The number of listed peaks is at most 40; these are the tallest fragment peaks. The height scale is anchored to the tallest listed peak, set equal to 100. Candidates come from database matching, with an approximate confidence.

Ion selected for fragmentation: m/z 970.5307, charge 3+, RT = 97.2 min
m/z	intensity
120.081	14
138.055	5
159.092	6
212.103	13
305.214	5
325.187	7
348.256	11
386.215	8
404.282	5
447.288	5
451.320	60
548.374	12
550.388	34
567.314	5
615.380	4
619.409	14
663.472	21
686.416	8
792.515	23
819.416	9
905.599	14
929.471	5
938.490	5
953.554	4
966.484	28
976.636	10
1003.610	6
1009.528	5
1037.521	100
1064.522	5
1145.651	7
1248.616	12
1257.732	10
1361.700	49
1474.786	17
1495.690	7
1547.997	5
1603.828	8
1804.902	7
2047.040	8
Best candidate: [TMTpro]-VGDEGGFAPNILENSEALELVK[TMTpro]
Probability correct: 99%
Not ruled out: none in contention
Error: +0.8 ppm | Source protein: Gamma-enolase (Eno2, P07323) | Residues: 207-228 | Organism: Rattus norvegicus | Residues the ladder does not order: G2-G6, P9-N10, N14-S15
Matched peaks: 120.081 = immonium F, 212.103 = int. PN, 305.214 = cleaved tag, 325.187 = int. PNI, 404.282 = b1, 451.320 = y1, 550.388 = y2, 567.314 = int. PNILE, 663.472 = y3, 792.515 = y4, 819.416 = b6, 905.599 = y5, 938.490 = a7, 966.484 = b7, 976.636 = y6, 1009.528 = a8, 1037.521 = b8, 1248.616 = b10, 1361.700 = b11, 1474.786 = b12, 1603.828 = b13, 1804.902 = b15

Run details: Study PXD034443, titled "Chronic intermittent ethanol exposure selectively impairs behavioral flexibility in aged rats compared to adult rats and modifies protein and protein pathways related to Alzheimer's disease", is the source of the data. Origin (species): Rattus norvegicus. The sample: material: hippocampus; time: aged (70 weeks old at start); tmt mix: ethanol gavage and water gavage rats; fraction: 21. Proteins were digested with trypsin. The peptides were measured on Q Exactive HF.